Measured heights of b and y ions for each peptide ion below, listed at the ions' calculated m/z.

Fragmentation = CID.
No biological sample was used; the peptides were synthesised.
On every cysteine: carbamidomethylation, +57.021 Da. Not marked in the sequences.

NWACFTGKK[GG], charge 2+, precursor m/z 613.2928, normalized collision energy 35
261.156 20 y1
274.164 16 y4++
301.130 43 b2
347.698 2 y5++
372.167 48 b3
389.251 10 y2
446.272 49 y3
463.232 8 y7++
483.219 7 b8++
532.197 23 b4
547.320 40 y4
556.271 100 y8++
679.266 6 b5
694.388 36 y5
780.313 12 b6
837.335 8 b7
854.419 97 y6
925.456 40 y7
965.430 19 b8
1111.535 1 y8

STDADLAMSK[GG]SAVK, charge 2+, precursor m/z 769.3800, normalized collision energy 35
246.181 3 y2
304.114 5 b3
317.218 6 y3
375.151 5 b4
404.250 24 y4
490.178 13 b5
524.795 3 y9++
567.758 11 b10++
582.308 3 y10++
603.262 16 b6
611.274 2 b11++
617.827 13 y11++
646.388 30 y5
674.299 23 b7
675.340 27 y12++
696.327 1 b13++
725.864 3 y13++
733.420 82 y6
805.340 15 b8
864.461 95 y7
892.372 8 b9
935.498 100 y8
1048.582 33 y9
1134.510 13 b10
1163.609 22 y10
1221.542 5 b11
1234.646 6 y11
1292.579 7 b12
1349.673 4 y12
1391.647 24 b13

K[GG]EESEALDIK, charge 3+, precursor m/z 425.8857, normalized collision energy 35
147.113 3 y1
186.598 2 b2++
244.658 13 y4++
251.119 4 b3++
260.197 31 y2
280.176 43 y5++
294.635 7 b4++
344.697 4 y6++
359.156 69 b5++
372.188 15 b2
375.224 43 y3
388.213 19 y7++
394.675 52 b6++
451.217 22 b7++
452.735 5 y8++
488.308 75 y4
501.230 21 b3
508.730 27 b8++
517.256 2 y9++
559.345 100 y5
565.272 3 b9++
588.262 17 b4
688.388 8 y6
717.305 26 b5
775.420 4 y7
788.342 10 b6

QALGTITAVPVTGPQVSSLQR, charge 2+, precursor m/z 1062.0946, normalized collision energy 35
584.340 2 b6
590.326 3 y5
756.425 2 b8
855.493 9 b9
914.505 3 y8
971.527 8 y9
1072.575 7 y10
1268.696 100 y12
1367.764 12 y13
1438.801 4 y14
1539.849 7 y15

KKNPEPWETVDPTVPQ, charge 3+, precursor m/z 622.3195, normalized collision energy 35
244.129 15 y2
761.880 2 b13++
811.415 100 b14++
859.941 1 b15++

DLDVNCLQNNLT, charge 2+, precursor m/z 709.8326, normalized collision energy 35
229.118 12 b2
233.150 8 y2
344.145 54 b3
347.193 4 y3
443.214 79 b4
461.235 29 y4
557.257 38 b5
589.294 54 y5
702.378 21 y6
717.287 12 b6
830.371 58 b7
862.409 42 y7
958.430 100 b8
976.452 87 y8
1072.473 21 b9
1075.520 8 y9
1186.516 54 b10
1190.547 8 y10

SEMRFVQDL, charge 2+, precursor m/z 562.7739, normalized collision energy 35
217.082 14 b2
247.129 45 y2
348.122 2 b3
375.187 38 y3
439.713 13 b7++
454.737 3 y7++
474.256 9 y4
497.227 94 b8++
504.223 14 b4
519.258 3 y8++
621.324 9 y5
651.292 10 b5
750.360 81 b6
777.425 17 y6
878.419 100 b7
908.466 19 y7
993.446 14 b8

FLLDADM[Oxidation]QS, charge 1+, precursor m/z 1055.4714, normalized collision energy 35
374.244 2 b3
381.144 13 y3
489.271 4 b4
496.171 15 y4
560.308 9 b5
567.208 12 y5
675.335 21 b6
682.235 22 y6
795.319 49 y7
822.370 33 b7
908.403 3 y8
950.429 100 b8

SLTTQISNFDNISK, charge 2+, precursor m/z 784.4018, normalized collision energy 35
234.145 6 y2
302.171 5 b3
347.229 5 y3
403.219 2 b4
461.272 11 y4
462.725 2 y8++
519.267 2 y9++
531.277 10 b5
576.299 19 y5
583.296 4 y10++
633.820 8 y11++
644.361 24 b6
684.344 30 y12++
723.367 15 y6
731.393 9 b7
740.886 5 y13++
837.410 22 y7
845.436 5 b8
924.442 100 y8
992.505 9 b9
1037.526 51 y9
1107.532 7 b10
1165.585 13 y10
1221.575 5 b11
1266.632 10 y11
1334.659 20 b12
1367.680 4 y12
1421.691 5 b13

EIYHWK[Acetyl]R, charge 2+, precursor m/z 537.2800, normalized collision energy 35
175.119 6 y1
243.134 8 b2
334.685 36 y4++
345.224 18 y2
365.171 1 b5++
406.197 3 b3
416.217 100 y5++
472.759 21 y6++
531.304 72 y3
543.256 2 b4
668.363 44 y4
729.336 6 b5
831.426 38 y5
899.441 9 b6

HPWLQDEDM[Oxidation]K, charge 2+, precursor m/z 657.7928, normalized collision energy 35
235.119 39 b2
294.148 22 y2
511.222 9 b8++
538.218 13 y4
589.263 100 y9++
777.368 9 b6
894.387 13 y7
1021.437 17 b8
1080.467 65 y8
1168.473 4 b9
1177.519 9 y9

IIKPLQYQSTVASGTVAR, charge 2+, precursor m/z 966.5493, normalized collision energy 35
355.270 2 b3
446.272 3 y4
452.323 3 b4
503.294 3 y5
536.313 2 b9++
565.407 2 b5
590.326 9 y6
661.363 15 y7
693.466 7 b6
715.406 3 b13++
740.891 3 y14++
743.917 1 b14++
760.431 7 y8
789.418 28 y15++
794.441 2 b15++
853.465 84 y16++
856.529 4 b7
861.479 6 y9
879.493 2 b17++
910.007 11 y17++
948.511 100 y10
984.588 3 b8
1071.620 3 b9
1076.569 20 y11
1239.633 24 y12
1271.736 7 b11
1342.773 6 b12
1367.691 10 y13
1429.805 3 b13
1480.775 3 y14
1486.826 2 b14
1577.828 75 y15
1757.980 2 b17

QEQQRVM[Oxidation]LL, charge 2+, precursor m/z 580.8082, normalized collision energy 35
245.186 44 y2
258.108 11 b2
385.201 4 b6++
386.167 12 b3
392.221 49 y3
452.258 11 y7++
458.719 63 b7++
491.290 23 y4
514.226 5 b4
515.261 100 b8++
516.779 2 y8++
647.391 46 y5
670.327 14 b5
769.395 39 b6
775.449 26 y6
903.508 28 y7
916.431 25 b7
1032.551 2 y8

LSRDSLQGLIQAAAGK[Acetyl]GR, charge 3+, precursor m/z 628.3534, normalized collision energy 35
232.140 14 y2
336.687 1 b6++
400.717 9 b7++
402.246 17 y3
429.227 1 b8++
457.264 4 y9++
459.267 95 y4
472.251 2 b4
485.769 14 b9++
513.806 1 y10++
530.305 47 y5
542.311 17 b10++
559.283 1 b5
601.342 48 y6
606.341 19 b11++
641.859 31 b12++
662.888 5 y13++
672.367 25 b6
677.378 51 b13++
706.404 2 y14++
712.896 100 b14++
741.407 17 b15++
763.918 1 y15++
800.426 28 b7
826.460 39 b16++
841.968 1 y16++
854.971 9 b17++
857.448 1 b8
885.484 1 y17++
913.521 4 y9
970.532 8 b9
1083.616 7 b10